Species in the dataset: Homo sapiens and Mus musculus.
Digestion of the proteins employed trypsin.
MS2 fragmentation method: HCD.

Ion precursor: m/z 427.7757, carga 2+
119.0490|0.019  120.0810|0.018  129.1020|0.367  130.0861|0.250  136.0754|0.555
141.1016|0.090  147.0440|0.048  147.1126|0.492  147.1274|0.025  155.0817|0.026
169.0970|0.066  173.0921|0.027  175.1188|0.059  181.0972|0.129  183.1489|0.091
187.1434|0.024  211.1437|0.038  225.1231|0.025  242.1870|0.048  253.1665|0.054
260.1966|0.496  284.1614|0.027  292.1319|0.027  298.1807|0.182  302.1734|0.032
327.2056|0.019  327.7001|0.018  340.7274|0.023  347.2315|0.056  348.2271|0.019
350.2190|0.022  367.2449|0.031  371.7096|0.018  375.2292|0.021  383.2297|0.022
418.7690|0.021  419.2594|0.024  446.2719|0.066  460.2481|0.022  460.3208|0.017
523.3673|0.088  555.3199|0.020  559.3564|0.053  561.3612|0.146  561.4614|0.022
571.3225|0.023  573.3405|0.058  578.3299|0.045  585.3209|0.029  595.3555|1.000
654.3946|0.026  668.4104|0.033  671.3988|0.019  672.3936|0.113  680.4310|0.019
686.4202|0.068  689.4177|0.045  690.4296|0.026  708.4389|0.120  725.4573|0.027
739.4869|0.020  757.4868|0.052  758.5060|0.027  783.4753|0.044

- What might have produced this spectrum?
  1) PLRLDIK (prob. 98%)

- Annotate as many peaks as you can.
  y1	147.1126
y2	260.1966
y6	757.4868
b2	211.1437
b3	367.2449
b5	595.3555
b5^2	298.1807
b6	708.4389
y1-18	129.1020
y1-17	130.0861
y2-18	242.1870
y6-18	739.4869
b3-17	350.2190
b5-17	578.3299
b6-18	690.4296
a2	183.1489
precursor-18^2	418.7690
precursor-17^2	419.2594

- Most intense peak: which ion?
  The annotation at m/z 595.3555 is b5, which stands for the first 5 residues (PLRLD), charge 1+.

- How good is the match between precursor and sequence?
  m/z (calc) = 427.7765; error = -2.0 ppm.